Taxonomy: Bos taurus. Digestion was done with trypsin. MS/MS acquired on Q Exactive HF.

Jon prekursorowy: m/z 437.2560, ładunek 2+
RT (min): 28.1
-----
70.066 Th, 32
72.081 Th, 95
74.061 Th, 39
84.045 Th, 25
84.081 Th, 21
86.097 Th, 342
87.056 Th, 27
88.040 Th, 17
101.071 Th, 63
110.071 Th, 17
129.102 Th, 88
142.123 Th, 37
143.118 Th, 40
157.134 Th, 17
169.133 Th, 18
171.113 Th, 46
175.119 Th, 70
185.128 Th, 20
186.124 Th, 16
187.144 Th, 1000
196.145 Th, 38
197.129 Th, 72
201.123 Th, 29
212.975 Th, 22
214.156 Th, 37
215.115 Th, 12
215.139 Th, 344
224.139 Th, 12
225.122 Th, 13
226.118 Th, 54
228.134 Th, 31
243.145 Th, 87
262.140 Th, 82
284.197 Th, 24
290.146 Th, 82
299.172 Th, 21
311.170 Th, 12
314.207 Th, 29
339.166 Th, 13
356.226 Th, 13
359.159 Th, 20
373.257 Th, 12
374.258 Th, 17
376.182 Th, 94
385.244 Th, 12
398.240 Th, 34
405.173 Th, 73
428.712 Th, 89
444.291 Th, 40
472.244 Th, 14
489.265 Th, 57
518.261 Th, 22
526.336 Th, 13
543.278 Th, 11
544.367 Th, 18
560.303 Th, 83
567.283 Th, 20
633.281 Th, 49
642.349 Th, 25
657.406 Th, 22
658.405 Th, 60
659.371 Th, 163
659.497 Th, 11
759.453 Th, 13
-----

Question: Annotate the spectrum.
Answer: a2 at 187.14 | b2 at 215.14 | imm L/I at 86.10 | y6 at 659.37 | imm V at 72.08 | y3 at 376.18 | NK internal at 243.15 | y5 at 560.30 | y2 at 262.14 | b2-H2O at 197.13 | y4 at 489.27 | VA internal at 171.11 | VA-CO internal at 143.12 | a1 at 74.06 | VAIN internal at 398.24 | IN internal at 228.13 | b3 at 314.21 | imm N at 87.06 | y6-NH3 at 642.35 | IVA internal at 284.20 | imm K-NH3 at 84.08 | AIN internal at 299.17 | y3-NH3 at 359.16 | AI internal at 185.13 | AI-CO internal at 157.13 | imm D at 88.04 | y4-NH3 at 472.24 | INK internal at 356.23 | b4 at 385.24 | y5-NH3 at 543.28

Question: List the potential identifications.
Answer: TIVAINKD 0.99